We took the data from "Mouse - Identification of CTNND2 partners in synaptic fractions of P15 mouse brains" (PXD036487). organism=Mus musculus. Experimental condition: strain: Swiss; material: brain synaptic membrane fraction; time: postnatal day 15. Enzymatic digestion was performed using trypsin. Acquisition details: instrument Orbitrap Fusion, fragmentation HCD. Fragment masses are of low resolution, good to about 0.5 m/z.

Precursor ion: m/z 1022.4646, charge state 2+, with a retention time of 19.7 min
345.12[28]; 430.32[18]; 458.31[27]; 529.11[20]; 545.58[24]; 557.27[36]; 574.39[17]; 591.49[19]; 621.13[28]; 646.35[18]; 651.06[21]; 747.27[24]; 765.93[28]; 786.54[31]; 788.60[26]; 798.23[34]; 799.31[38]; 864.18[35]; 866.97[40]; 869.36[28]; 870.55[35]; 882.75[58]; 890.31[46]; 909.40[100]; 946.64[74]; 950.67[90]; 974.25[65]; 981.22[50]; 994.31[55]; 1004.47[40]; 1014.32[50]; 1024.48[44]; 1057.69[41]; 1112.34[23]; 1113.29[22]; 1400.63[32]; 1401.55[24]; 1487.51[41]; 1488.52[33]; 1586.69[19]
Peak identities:
y5	591.49
y14	1400.63
y15 +S	1487.51
y16 +V	1586.69
b3 +SKE	345.12
b4 +L	458.31
b5 +V	557.27
y5-NH3	574.39
a4	430.32
a5	529.11
precursor-NH3^2	1014.32
y14 13C	1401.55
y15 13C	1488.52
Best match: SKELVSSSSSGSDSDSEVEK
Estimated confidence: 90%
Mods: none | Molecular formula: C80H134N22O40 | Precursor error: +0.9 ppm | Intensity explained: 25% | Source protein: Activated RNA polymerase II transcriptional coactivator p15 (Sub1, P11031) | Taxon: Mus musculus | Precursor neutral mass: 2042.915 Da